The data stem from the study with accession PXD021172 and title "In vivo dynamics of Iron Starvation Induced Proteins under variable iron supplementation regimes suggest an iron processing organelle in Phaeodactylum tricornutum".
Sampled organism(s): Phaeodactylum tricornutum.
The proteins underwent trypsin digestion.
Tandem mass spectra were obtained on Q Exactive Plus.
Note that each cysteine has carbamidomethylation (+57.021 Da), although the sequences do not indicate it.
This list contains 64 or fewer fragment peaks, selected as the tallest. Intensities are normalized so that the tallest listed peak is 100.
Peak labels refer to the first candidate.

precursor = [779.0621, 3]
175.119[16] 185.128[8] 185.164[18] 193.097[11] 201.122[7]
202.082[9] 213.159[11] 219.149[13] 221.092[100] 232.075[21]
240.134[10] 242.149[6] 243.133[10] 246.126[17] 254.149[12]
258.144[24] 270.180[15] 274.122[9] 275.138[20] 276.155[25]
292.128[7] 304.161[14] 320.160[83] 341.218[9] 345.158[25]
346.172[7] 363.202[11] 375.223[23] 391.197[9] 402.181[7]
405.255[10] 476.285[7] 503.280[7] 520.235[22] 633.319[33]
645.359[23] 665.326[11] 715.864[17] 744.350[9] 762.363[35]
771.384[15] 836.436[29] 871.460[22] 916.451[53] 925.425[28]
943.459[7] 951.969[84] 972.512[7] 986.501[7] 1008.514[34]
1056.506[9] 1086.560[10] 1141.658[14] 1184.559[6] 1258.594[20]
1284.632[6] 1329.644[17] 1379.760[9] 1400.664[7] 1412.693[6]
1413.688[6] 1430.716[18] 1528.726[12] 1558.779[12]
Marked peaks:
276.155  y2 +EK
375.223  y3 +V
503.280  y4 +Q
645.359  y6 +AA
1430.716  y13
715.864  y13 2+
1558.779  y14 +Q
836.436  y15 2+ +I
916.451  y16 2+ +C
951.969  y17 2+ +A
1008.514  y18 2+ +I
1086.560  y20 2+ +GV
221.092  b2 +YG
320.160  b3 +V
258.144  y2-H2O
1413.688  y13-NH3
771.384  y14-NH3 2+
943.459  y17-NH3 2+
193.097  a2
185.128  IA internal
185.164  VI-CO internal
213.159  VI internal
232.075  AC internal
242.149  IQ internal
246.126  CI-CO internal
270.180  GVI internal
274.122  CI internal
341.218  GVIA internal
345.158  IAC internal
402.181  CIQ internal
Possible identities:
#1 YGVIACIQTAENRVDAAQVEK (0.99)
Calculated mass: 2334.1638 Da
Mass error: +0.3 ppm
Backbone bonds with an ion: 12 of 20
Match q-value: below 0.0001
Protein match: Uncharacterized protein (PTTT1_LOCUS44190, A0A8J9XB89)
Location: 85-105
Neutral mass: 2334.164 Da